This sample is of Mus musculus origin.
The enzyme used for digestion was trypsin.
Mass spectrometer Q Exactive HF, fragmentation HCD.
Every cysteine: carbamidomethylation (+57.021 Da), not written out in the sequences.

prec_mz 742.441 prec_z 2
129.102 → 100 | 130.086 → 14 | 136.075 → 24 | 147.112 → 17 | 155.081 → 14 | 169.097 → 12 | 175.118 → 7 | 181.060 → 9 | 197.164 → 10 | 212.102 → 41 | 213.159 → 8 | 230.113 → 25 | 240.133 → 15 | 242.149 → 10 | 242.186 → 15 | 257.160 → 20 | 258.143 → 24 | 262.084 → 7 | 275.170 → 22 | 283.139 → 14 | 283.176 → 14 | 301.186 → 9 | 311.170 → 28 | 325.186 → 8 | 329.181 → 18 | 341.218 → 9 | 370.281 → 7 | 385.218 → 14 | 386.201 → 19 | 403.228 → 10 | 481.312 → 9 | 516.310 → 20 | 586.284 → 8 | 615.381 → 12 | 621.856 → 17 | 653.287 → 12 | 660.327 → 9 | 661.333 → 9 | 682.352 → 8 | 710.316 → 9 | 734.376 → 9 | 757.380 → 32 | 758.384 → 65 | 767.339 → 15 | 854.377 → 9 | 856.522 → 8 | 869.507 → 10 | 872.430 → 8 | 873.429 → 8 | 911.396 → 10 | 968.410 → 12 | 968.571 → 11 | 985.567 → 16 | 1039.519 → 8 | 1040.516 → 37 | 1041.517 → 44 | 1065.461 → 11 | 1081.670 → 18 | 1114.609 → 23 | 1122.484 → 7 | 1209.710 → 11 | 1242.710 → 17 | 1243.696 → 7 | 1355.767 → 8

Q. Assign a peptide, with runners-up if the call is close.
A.
* KLKEEIQVLQQK	99%

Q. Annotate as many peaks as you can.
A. 129.10 (y1-H2O) | 258.14 (y2-NH3) | 1114.61 (y9) | 275.17 (y2) | 257.16 (y2-H2O) | 516.31 (y4) | 386.20 (y3-NH3) | 1081.67 (b9) | 147.11 (y1) | 621.86 (y10²⁺) | 1242.71 (y10) | 985.57 (y8) | 242.19 (b2) | 130.09 (y1-NH3) | 385.22 (y3-H2O) | 615.38 (y5) | 968.57 (b8) | 1209.71 (b10) | 869.51 (b7) | 403.23 (y3) | 481.31 (b4-H2O) | 341.22 (int. IQV) | 1355.77 (y11) | 856.52 (y7) | 370.28 (b3)

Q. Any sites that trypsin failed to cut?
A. It contains 2, located after K1 and K3.

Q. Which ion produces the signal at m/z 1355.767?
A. m/z 1355.767 corresponds to y11, i.e. the last 11 residues (LKEEIQVLQQK), charge 1+.

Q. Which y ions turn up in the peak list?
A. y1, y2, y3, y4, y5, y7, y8, y9, y10 and y11.

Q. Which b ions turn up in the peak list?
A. b2, b3, b7, b8, b9 and b10.